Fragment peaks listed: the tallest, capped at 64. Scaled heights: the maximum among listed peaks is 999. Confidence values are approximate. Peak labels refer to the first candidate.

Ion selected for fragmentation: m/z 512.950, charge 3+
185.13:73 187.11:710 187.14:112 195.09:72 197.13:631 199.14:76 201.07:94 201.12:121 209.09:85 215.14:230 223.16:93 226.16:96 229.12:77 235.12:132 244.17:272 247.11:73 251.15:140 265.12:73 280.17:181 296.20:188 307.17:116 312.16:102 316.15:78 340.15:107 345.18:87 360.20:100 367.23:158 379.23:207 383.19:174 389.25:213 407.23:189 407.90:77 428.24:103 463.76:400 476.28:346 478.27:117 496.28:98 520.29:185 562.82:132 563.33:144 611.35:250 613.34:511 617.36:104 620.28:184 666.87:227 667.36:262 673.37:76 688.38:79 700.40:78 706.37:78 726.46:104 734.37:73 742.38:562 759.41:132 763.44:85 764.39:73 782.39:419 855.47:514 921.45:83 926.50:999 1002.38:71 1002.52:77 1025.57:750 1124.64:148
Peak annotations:
389.25: y3
476.28: y4
613.34: y5
307.17: y5(2+)
742.38: y6
855.47: y7
428.24: y7(2+)
926.50: y8
463.76: y8(2+)
1025.57: y9
1124.64: y10
562.82: y10(2+)
611.35: y11(2+)
407.90: y11(3+)
187.11: b2
316.15: b3
666.87: y12-18(2+)
667.36: y12-17(2+)
185.13: int(AL)
187.14: int(IT-28)
197.13: int(PV)
199.14: int(VV)
201.12: int(SI)
215.14: int(IT)
229.12: int(VE)
296.20: int(PVV)
367.23: int(PVVA)
563.33: y10(2+) iso1
Top hit: SVEPVVALEHSITR (very high, 99%)
Modifications: none; Share of listed intensity explained: 65%; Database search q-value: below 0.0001

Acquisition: The biological source of the sample is Chlorobaculum tepidum TLS. The sample: material: whole cell lysate; time: 20 hours post incubation. Digest: trypsin. Method used for fragmentation: HCD.